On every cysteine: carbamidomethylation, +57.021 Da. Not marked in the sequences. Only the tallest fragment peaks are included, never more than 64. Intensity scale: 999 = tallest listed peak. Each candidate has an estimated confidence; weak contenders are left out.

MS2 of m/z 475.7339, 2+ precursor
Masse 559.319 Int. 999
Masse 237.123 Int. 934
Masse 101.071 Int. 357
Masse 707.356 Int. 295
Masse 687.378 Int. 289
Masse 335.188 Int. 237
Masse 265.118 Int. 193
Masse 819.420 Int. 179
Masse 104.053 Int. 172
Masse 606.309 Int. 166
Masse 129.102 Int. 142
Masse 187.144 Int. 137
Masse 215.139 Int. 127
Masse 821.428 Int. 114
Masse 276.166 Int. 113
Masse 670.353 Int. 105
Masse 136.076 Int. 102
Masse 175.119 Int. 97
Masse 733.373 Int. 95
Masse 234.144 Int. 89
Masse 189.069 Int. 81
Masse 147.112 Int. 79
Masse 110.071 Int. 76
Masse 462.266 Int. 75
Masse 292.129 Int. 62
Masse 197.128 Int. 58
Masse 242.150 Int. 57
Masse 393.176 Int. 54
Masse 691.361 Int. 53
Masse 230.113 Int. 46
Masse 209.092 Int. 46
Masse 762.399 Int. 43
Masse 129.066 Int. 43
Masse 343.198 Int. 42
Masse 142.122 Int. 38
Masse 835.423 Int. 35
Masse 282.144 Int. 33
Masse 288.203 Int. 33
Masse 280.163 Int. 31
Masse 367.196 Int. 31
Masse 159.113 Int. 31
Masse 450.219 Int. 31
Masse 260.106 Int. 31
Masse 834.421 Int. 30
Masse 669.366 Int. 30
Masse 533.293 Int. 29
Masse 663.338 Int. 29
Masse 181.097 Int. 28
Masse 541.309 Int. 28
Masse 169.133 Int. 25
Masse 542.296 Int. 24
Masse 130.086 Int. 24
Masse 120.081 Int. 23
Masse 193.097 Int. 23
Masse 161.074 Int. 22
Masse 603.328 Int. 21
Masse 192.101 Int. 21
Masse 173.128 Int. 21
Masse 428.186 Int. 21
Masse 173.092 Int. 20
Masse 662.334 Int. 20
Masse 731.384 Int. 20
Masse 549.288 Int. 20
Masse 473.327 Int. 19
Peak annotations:
ion	m/z
y1	147.112
y2	234.144
y6	691.361
y7	762.399
y8	819.420
b2	189.069
b3	260.106
y1-H2O	129.102
y1-NH3	130.086
a2	161.074
Q immonium	101.071
M immonium	104.053
What it could be:
* MGATDQLSK (prob. 90%)
Chemical formula: C38H67N11O15S
Calculated monoisotopic mass: 949.4539 Da
Intensity explained: 19%
Bond coverage: 5 of 8
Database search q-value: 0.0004
Protein: 2,3-dihydro-2,3-dihydroxybenzoate dehydrogenase (entA, P15047)
Protein positions: 85-93
Taxon: Escherichia coli
Order not fixed by the main ion series: T4-L7
Likely also present: TYQPSVTR, 2+, precursor 476.25. Ions: y1 175.119, b2 265.118, y2 276.166, b3 393.176, y4 462.266, y5 559.319, y6 687.378

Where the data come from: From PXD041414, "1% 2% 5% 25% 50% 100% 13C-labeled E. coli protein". Source organism: Escherichia coli. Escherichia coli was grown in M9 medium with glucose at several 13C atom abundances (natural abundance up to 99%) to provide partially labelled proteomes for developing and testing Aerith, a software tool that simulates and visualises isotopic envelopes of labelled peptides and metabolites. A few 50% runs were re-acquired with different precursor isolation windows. Sample conditions: material: cells; medium: M9 minimal medium with glucose; extract: TCA-acetone protein extract, FASP tryptic digest; treatment: 13C-glucose labelling; dose: 5% 13C atom abundance. The peptides result from digestion with trypsin. Peptides were fragmented with HCD and the spectra were recorded on Orbitrap Fusion.